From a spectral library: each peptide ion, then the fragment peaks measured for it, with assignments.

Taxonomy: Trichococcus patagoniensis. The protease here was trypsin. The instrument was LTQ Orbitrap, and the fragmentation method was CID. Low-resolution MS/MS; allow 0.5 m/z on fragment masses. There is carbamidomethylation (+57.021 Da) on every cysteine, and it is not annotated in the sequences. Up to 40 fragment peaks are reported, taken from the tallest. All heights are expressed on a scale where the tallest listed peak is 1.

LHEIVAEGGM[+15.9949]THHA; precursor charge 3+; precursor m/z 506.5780
234.13 = 0.12
251.12 = 0.50 [b_2]
252.13 = 0.07
331.79 = 0.11
335.24 = 0.12 [y_6(2+)]
354.80 = 0.11 [y_7-18(2+)]
363.82 = 0.58 [y_7(2+) or y_3]
380.11 = 0.15 [b_3]
382.81 = 0.13
419.38 = 0.29
428.37 = 0.14 [y_8(2+)]
445.93 = 0.07
463.08 = 0.17
463.90 = 0.15
465.26 = 0.10 [y_4]
468.87 = 0.77 [y_13(3+)]
470.19 = 0.11
473.99 = 0.08
476.81 = 0.11
479.16 = 0.11
482.92 = 0.07
485.36 = 0.70
493.15 = 0.12 [b_4]
494.83 = 0.56
513.31 = 0.07 [y_10(2+)]
569.87 = 0.12 [y_11(2+)]
592.10 = 0.26 [b_5]
612.11 = 0.10 [y_5]
625.42 = 0.26 [y_12-18(2+)]
634.14 = 1.00 [y_12(2+)]
634.78 = 0.50
662.17 = 0.07
663.15 = 0.30 [b_6]
669.14 = 0.16 [y_6]
702.82 = 0.15 [y_13(2+)]
726.13 = 0.60 [y_7]
727.12 = 0.10 [y_7 13C]
792.19 = 0.35 [b_7]
855.27 = 0.15 [y_8]
926.22 = 0.08 [y_9]
ID confidence: 0.99